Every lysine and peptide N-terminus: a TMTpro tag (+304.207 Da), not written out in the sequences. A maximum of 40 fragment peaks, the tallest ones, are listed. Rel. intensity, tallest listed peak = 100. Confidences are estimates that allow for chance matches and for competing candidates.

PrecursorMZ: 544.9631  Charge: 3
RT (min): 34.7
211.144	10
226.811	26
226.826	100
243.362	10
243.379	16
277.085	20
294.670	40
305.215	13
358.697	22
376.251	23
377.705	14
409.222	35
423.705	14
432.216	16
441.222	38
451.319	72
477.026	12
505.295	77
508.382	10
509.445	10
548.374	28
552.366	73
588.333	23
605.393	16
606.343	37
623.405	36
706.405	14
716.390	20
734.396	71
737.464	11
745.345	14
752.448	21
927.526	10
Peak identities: y(1) +K (451.32); y(2) +T (552.37); y(3) +A (623.41); y(4) +E (752.45); b(1) +A (376.25); b(2) +E (505.30); b(3) +T (606.34); b(4) +Q (734.40); y(3)-H2O (605.39); b(3)-H2O (588.33); b(4)-H2O (716.39); a(4) (706.41); internal M(ox)E (277.09); intact tag (305.22)
Match: AETQM(ox)EATK
Estimated confidence: confident
Mass error: -0.7 ppm
Share of listed intensity explained: 54%
Bond coverage: 8 of 8
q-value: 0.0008
Protein: Pkn protein (pkn, Q6MIK7)
Precursor neutral mass: 1631.867 Da

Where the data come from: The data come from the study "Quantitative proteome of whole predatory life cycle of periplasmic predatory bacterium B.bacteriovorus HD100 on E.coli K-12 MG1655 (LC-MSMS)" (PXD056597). The biological source of the sample is Bdellovibrio bacteriovorus HD100. The proteins underwent trypsin digestion. For these measurements the instrument was Orbitrap Fusion Lumos.